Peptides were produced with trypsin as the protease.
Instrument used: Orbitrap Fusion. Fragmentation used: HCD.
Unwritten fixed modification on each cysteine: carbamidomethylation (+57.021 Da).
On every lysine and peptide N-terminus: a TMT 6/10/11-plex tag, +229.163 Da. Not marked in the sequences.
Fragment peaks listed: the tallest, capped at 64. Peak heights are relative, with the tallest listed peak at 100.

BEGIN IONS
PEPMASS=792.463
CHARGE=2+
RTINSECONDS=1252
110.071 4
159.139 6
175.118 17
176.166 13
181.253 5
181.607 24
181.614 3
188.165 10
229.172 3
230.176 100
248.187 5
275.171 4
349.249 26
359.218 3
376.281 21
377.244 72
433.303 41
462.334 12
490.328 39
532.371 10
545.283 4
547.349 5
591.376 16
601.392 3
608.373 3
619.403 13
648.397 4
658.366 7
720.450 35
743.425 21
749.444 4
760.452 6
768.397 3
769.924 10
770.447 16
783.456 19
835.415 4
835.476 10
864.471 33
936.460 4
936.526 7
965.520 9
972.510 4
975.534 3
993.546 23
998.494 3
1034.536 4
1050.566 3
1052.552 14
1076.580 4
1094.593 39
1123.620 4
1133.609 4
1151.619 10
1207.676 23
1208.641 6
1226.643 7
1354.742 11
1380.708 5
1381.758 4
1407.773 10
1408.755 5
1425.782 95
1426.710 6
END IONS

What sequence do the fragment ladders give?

Precursor record: m/z 792.463 | charge 2+ | neutral mass 1582.911 Da.

Start at 19.018 (water plus a proton) and follow the y series from the C-terminus:
y1 376.281: +357.263 = K(+229.16)
y2 433.303: +57.022 = G
y3 532.371: +99.068 = V
y4 619.403: +87.032 = S
y5 720.450: +101.047 = T
y6 835.476: +115.026 = D
y7 936.526: +101.050 = T
y8 993.546: +57.020 = G
y9 1094.593: +101.047 = T
y10 1207.676: +113.083 = L/I
Whole peptide (MH+) minus the last y ion: 376.24 = F with the terminal +229.16

b fragments, read from the N-terminus, starting with one proton (1.007):
b1 377.244: +376.237 = F with the terminal +229.16
b2 490.328: +113.084 = L/I
b3 591.376: +101.048 = T
b4 648.397: +57.021 = G
b5 749.444: +101.047 = T
b6 864.471: +115.027 = D
b7 965.520: +101.049 = T
b8 1052.552: +87.032 = S
b9 1151.619: +99.067 = V
b10 1208.641: +57.022 = G
MH+ minus water minus the last b ion: 357.27 = K(+229.16)

It matches FITGTDTSVGK, which is 1582.897 Da by calculation. Note that the steps do not separate L from I.

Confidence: 99%
Peak labels: a1 349.249; y1 376.281; b1 377.244; y2 433.303; a2 462.334; b2 490.328; y3 532.371; b3 591.376; y4-H2O 601.392; y4 619.403; b4 648.397; y5 720.450; b5 749.444; precursor-H2O^2 783.456; y6 835.476; b6 864.471; y7 936.526; b7 965.520; y8-H2O 975.534; y8 993.546; b8-H2O 1034.536; b8 1052.552; y9-H2O 1076.580; y9 1094.593; a9 1123.620; b9-H2O 1133.609; b9 1151.619; y10 1207.676; b10 1208.641